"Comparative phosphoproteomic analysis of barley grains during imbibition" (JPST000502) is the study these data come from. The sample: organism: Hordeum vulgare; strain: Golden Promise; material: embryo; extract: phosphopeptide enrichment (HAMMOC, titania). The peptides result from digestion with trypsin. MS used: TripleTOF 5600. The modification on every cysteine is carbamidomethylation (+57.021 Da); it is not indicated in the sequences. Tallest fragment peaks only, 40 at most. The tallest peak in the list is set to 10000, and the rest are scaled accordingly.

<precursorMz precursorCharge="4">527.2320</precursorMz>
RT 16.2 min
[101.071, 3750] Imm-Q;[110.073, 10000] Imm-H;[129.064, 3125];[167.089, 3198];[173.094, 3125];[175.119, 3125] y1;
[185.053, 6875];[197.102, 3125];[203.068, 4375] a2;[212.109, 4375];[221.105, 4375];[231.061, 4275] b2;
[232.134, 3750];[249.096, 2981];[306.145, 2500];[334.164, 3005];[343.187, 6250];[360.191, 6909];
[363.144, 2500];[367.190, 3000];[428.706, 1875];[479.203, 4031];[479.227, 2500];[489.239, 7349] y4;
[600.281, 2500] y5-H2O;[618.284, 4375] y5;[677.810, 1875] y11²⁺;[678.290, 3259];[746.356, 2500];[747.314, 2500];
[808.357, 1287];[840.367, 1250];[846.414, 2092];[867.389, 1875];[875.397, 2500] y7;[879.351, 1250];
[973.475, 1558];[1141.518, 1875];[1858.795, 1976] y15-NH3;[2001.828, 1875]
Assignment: DDQQQHGRHEQEEEQGR (90%)
Modified residues: none
Elemental formula: C81H124N32O35
Monoisotopic mass: 2104.8907 Da
Intensity explained: 34%
Backbone bonds with an ion: 6 of 16
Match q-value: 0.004
Order not fixed by the main ion series: Q3-H6, G7-E10, Q11-E12, E14-G16